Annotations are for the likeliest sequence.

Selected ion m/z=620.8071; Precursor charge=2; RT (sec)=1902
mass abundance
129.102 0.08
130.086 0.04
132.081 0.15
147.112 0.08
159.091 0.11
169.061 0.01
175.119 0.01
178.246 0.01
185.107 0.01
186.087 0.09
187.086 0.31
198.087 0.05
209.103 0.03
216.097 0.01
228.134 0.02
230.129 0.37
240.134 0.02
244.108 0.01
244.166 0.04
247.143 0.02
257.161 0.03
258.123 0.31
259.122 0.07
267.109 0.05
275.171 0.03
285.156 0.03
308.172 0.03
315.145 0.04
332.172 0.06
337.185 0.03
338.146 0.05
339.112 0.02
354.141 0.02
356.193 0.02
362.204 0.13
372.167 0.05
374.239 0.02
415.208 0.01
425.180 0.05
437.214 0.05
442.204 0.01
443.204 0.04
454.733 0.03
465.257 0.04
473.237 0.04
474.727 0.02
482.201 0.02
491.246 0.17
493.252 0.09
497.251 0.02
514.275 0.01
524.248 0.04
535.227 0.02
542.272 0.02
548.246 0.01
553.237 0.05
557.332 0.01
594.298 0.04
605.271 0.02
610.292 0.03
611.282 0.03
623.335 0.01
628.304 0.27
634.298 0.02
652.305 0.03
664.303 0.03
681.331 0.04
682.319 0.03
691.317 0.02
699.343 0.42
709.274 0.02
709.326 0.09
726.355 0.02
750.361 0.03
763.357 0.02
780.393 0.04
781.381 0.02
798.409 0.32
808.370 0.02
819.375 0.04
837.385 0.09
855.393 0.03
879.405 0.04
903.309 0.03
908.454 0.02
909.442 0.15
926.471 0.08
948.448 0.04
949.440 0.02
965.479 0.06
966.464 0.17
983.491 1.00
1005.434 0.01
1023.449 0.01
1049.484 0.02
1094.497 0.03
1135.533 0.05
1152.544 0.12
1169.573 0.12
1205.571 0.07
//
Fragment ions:
* 129.102 = y1-H2O
* 130.086 = y1-NH3
* 147.112 = y1
* 159.091 = W immonium
* 186.087 = int GQ
* 198.087 = int SQ-H2O
* 209.103 = int AH
* 216.097 = int SQ
* 228.134 = int QV
* 230.129 = a2
* 244.108 = int WG
* 257.161 = y2-H2O
* 258.123 = b2
* 267.109 = int HE
* 275.171 = y2
* 285.156 = int GQV
* 308.172 = int VAH
* 315.145 = b3
* 338.146 = int AHE
* 354.141 = int HES
* 356.193 = int GQVA
* 362.204 = y3
* 372.167 = int WGQ
* 415.208 = a4
* 425.180 = int AHES
* 437.214 = int VAHE
* 443.204 = b4
* 454.733 = y8-H2O²⁺
* 473.237 = y4-H2O
* 482.201 = int HESQ
* 491.246 = y4
* 514.275 = a5
* 542.272 = b5
* 610.292 = y5-H2O
* 611.282 = y5-NH3
* 628.304 = y5
* 681.331 = y6-H2O
* 682.319 = y6-NH3
* 699.343 = y6
* 750.361 = b7
* 780.393 = y7-H2O
* 781.381 = y7-NH3
* 798.409 = y7
* 879.405 = b8
* 908.454 = y8-H2O
* 909.442 = y8-NH3
* 926.471 = y8
* 965.479 = y9-H2O
* 966.464 = y9-NH3
* 983.491 = y9
* 1094.497 = b10
* 1152.544 = y10-NH3
* 1169.573 = y10
Peptide matches:
- AWGQVAHESQK (0.99)
Molecular formula: C54H81N17O17
Precursor error: +0.0 ppm
Backbone bonds with an ion: 10 of 10
Neutral mass: 1239.600 Da

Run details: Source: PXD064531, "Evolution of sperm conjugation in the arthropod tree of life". Sample details: organism: Cuerna striata; material: spermatostyles (pooled from several males); extract: SDS-PAGE gel slice, in-gel tryptic digest; fraction: gel slice 3. Proteins were subjected to digestion with trypsin. Data were collected on Orbitrap Fusion Lumos.